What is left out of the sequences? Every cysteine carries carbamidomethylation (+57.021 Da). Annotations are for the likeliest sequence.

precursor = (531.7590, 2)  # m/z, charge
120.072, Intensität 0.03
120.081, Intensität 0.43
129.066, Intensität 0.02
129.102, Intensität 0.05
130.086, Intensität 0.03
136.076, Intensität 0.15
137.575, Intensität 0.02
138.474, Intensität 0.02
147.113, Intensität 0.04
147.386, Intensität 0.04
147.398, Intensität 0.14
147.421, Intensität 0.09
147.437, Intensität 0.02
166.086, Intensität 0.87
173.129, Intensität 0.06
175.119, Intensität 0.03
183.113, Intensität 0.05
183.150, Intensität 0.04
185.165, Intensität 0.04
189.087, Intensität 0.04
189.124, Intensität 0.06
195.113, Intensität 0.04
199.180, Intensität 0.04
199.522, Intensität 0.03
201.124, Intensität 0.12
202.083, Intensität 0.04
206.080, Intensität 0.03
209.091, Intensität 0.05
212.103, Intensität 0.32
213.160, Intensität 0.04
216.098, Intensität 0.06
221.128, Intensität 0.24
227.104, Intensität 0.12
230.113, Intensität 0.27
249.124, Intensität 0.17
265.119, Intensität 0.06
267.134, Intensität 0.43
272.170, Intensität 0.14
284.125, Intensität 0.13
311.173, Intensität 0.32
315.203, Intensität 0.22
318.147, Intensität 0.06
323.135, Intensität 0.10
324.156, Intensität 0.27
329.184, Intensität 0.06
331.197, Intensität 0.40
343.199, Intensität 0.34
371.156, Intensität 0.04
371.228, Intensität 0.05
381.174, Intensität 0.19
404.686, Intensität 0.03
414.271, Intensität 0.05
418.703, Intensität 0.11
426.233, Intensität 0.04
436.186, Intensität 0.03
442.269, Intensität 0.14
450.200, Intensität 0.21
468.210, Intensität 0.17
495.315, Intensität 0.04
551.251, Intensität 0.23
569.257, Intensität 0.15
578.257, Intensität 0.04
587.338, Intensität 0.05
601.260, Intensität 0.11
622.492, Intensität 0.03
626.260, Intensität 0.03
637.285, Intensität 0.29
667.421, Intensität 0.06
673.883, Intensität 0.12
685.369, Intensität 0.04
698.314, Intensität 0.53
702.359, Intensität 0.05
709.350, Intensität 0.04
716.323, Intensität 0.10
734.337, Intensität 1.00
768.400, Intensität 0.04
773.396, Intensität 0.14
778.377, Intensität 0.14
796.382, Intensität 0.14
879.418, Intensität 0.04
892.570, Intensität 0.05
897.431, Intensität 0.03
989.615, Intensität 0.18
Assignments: 120.08 is Imm-F, 166.09 is y1, 173.13 is a2, 183.11 is b2-18, 201.12 is b2, 249.12 is y2-18, 267.13 is y2, 284.13 is internal PEG, 311.17 is b3-18, 324.16 is internal PPE, 329.18 is b3, 371.16 is internal PEGS, 426.23 is b4, 468.21 is internal PPEGS, 569.26 is internal PPEGST, 637.29 is y6, 709.35 is b7, 716.32 is y7-18, 734.34 is y7, 778.38 is b8-18, 796.38 is b8, 879.42 is b9-18, 897.43 is b9
Likeliest peptide: LSQPPEGSTF
Confidence: confident, 99%
Precursor error: +0.5 ppm | Bonds covered: 6 of 9

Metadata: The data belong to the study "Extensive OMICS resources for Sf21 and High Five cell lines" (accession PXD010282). Organisms in this study: Spodoptera frugiperda and Trichoplusia ni. Experimental condition: strain: High Five; material: cells; extract: tryptic peptides, high pH reversed-phase prefractionated; method: MaxQuant Andromeda peak list, HCD FTMS. Enzymatic digestion was performed using trypsin. Fragment peaks have been charge-reduced to 1+ wherever their charge could be determined.